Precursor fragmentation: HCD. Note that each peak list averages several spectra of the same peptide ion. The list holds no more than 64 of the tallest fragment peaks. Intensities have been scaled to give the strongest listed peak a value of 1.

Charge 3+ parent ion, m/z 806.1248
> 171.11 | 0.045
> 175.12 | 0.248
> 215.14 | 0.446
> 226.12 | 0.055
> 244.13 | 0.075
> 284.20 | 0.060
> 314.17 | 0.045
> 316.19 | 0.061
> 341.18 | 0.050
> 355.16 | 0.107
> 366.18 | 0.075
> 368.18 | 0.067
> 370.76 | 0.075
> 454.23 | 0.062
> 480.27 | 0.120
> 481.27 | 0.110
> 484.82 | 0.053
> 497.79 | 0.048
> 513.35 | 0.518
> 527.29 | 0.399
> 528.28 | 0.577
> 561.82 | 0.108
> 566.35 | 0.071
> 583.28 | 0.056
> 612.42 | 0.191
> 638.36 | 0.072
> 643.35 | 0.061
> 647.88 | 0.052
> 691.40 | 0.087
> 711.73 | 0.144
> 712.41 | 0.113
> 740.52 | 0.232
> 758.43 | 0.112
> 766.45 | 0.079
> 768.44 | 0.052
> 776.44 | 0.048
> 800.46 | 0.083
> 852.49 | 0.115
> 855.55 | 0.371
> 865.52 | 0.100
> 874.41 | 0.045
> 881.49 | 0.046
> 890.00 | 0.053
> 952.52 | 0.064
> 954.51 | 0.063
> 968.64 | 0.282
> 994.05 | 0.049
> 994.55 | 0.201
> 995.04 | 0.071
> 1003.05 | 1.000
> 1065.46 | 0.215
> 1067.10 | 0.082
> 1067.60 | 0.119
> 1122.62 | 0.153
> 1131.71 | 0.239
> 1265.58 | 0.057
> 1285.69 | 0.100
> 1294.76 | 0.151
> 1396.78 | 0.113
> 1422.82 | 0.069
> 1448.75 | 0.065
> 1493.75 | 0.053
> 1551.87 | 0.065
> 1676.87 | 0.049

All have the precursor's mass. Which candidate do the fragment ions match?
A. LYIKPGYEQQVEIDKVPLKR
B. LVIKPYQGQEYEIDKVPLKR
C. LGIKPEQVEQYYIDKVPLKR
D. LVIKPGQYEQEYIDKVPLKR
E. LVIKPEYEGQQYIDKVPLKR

Answer: C, LGIKPEQVEQYYIDKVPLKR.

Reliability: secure
Peaks accounted for: b2 (171.11); y1 (175.12); internal-DK (244.13); b3 (284.20); internal-PEQ (355.16); y6++ (370.76); internal-PEQV (454.23); y8++ (484.82); b9++ (497.79); y4 (513.35); b10++ (561.82); y9++ (566.35); internal-PEQVE (583.28); y5 (612.42); b11++ (643.35); y10++ (647.88); y17+++ (711.73); y6 (740.52); b7 (766.45); y19+++ (768.44); y12++ (776.44); parent-NH3+++ (800.46); y7 (855.55); b8 (865.52); y14-NH3++ (881.49); y14++ (890.00); b16++ (952.52); y15++ (954.51); y8 (968.64); y16-H2O++ (994.05); y16++ (1003.05); y17++ (1067.10); y17++ iso1 (1067.60); b10 (1122.62); y9 (1131.71); b11 (1285.69); y10 (1294.76); y11 (1422.82); b12 (1448.75); y12 (1551.87); b14 (1676.87)